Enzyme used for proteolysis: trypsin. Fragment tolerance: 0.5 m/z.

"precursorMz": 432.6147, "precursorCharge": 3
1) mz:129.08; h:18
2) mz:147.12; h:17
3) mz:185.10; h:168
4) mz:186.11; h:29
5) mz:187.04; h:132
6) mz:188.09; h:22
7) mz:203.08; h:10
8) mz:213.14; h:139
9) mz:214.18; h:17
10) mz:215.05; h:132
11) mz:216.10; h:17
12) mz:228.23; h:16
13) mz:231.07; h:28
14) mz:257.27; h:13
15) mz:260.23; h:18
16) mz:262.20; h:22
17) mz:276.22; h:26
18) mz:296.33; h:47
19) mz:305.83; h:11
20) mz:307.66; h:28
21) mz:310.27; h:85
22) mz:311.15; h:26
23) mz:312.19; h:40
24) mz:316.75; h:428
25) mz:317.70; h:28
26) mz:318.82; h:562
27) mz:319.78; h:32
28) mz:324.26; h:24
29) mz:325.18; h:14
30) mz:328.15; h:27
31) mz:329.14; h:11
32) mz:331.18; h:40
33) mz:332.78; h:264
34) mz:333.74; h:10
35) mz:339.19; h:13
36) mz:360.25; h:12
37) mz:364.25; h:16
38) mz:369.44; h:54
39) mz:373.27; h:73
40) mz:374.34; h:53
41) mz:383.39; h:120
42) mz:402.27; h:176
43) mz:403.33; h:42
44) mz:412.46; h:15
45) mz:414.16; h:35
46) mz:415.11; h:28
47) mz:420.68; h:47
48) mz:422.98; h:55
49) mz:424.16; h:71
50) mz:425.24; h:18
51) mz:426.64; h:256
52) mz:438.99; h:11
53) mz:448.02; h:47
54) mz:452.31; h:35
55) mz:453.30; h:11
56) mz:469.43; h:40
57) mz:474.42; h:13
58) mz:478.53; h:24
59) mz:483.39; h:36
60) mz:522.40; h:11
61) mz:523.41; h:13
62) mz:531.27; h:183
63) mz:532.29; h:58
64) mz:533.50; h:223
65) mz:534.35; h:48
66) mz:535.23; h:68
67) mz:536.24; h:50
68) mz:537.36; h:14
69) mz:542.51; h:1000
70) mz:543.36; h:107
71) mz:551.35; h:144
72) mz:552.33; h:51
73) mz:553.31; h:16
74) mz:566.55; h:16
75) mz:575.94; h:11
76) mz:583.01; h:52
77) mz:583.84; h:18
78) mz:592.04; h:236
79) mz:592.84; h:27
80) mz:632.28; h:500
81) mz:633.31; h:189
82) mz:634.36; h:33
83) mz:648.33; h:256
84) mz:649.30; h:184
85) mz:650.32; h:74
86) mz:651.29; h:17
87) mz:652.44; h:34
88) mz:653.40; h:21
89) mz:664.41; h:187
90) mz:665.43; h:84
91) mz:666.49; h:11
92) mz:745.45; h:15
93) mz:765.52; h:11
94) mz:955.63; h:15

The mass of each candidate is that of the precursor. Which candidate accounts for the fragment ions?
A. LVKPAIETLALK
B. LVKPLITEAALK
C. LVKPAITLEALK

Answer: B, LVKPLITEAALK. Counting the matched b and y ions gives 11 for A, 22 for B and 11 for C.

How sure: 0.99
Fragment ions: y10++ at 542.51 | y6 at 632.28 | y6++ at 316.75 | b6++ at 332.78 | p-H2O+++ at 426.64 | y11++ at 592.04 | y10-H2O++ at 533.50 | y6 13C at 633.31 | b6 at 664.41 | y5 at 531.27 | y4 at 402.27 | a2 at 185.10 | b5 at 551.35 | b2 at 213.14 | b7++ at 383.39 | b6 13C at 665.43 | y7++ at 373.27 | y5 13C at 532.29 | b5 13C at 552.33 | y4 13C at 403.33 | y3 at 331.18 | b9++ at 483.39 | b5++ at 276.22